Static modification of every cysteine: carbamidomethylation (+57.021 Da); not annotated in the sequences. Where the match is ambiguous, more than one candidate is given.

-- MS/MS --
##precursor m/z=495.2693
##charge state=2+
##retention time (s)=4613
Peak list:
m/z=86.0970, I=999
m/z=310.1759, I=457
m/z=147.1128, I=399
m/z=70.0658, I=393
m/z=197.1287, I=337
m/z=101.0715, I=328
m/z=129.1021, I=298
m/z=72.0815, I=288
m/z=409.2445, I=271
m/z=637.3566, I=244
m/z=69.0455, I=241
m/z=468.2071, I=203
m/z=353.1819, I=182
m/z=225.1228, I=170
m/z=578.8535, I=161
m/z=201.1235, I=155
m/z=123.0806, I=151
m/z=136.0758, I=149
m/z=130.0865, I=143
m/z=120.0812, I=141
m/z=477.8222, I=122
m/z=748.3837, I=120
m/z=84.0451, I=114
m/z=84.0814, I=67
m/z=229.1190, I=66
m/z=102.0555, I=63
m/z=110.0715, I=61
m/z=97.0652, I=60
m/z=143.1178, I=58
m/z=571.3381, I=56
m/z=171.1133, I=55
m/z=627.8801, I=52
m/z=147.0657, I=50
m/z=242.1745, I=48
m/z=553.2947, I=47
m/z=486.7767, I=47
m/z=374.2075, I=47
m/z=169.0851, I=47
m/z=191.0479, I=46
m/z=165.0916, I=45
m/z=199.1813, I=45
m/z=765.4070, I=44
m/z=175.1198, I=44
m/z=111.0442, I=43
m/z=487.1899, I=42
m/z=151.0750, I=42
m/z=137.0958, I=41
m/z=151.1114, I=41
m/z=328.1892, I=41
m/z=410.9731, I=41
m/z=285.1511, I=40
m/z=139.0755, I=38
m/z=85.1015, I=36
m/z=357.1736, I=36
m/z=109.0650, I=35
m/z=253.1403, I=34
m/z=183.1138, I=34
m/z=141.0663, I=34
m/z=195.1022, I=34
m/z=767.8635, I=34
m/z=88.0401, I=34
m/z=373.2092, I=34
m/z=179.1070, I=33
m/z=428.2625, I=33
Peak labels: 72.0815 = V immonium, 84.0451 = a1, 84.0814 = K-NH3 immonium, 86.0970 = L/I immonium, 88.0401 = D immonium, 101.0715 = Q immonium, 129.1021 = y1-H2O, 130.0865 = y1-NH3, 136.0758 = Y immonium, 147.1128 = y1, 197.1287 = a2, 201.1235 = internal DI-CO, 225.1228 = b2, 229.1190 = internal DI, 310.1759 = y2, 328.1892 = internal DIV, 353.1819 = b3, 357.1736 = internal LQD, 374.2075 = y6-H2O²⁺, 409.2445 = y3, 468.2071 = b4, 637.3566 = y5, 748.3837 = y6-NH3, 765.4070 = y6
Suggested sequence: (pyro)-QLQDIVYK
ID confidence: 0.99
Modified residues: cyclisation to pyroglutamate on the N-terminus; Calculated monoisotopic mass: 988.5229 Da; Precursor mass error: +1.1 ppm; Protein match: Polycomb group RING finger protein 6 (PCGF6, Q9BYE7); Precursor neutral mass: 988.524 Da; Order not fixed by the main ion series: Q1-L2

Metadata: Sample from Homo sapiens. Conditions of this sample: strain: U2OS; treatment: hydroxyurea; time: 24 h; extract: His10-SUMO-2 conjugate purification (denaturing). Peptides were produced with trypsin as the protease. Fragment ions were generated by HCD.